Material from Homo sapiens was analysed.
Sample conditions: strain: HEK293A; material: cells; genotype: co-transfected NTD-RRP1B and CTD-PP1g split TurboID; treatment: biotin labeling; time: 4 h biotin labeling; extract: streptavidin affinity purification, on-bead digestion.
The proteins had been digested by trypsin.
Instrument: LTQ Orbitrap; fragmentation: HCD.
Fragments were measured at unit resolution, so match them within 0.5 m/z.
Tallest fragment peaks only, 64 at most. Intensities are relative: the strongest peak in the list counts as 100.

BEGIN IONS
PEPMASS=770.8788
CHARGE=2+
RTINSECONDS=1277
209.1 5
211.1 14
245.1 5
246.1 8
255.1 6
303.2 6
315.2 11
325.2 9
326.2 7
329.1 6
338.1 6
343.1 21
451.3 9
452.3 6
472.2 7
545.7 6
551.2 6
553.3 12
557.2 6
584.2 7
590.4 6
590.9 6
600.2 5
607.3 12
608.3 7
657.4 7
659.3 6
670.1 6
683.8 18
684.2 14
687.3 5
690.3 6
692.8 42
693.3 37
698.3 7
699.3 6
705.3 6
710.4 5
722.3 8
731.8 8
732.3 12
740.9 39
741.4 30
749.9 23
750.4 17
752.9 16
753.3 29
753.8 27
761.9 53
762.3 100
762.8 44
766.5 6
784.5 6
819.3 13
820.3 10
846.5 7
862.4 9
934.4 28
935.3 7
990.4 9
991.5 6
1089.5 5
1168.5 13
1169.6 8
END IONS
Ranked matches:
- ARDEFAEDRIYR: almost certain, 99%
PTMs: none; Formula: C66H101N21O22; Precursor error: +0.0 ppm; Matched intensity: 33%; Backbone bonds with an ion: 9 of 11; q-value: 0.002; Observed mass: 1539.743 Da
Peak identities: b2-NH3 = 211.1, a3 = 315.2, b3-H2O = 325.2, y2 = 338.1, b3 = 343.1, y3 = 451.3, b4 = 472.2, y4-NH3 = 590.4, y4 = 607.3, y4 13C = 608.3, y10++ = 657.4, b11++ = 683.8, b6 = 690.3, y5-NH3 = 705.3, y5 = 722.3, precursor-H2O++ = 762.3, b7 = 819.3, b8 = 934.4, b8 13C = 935.3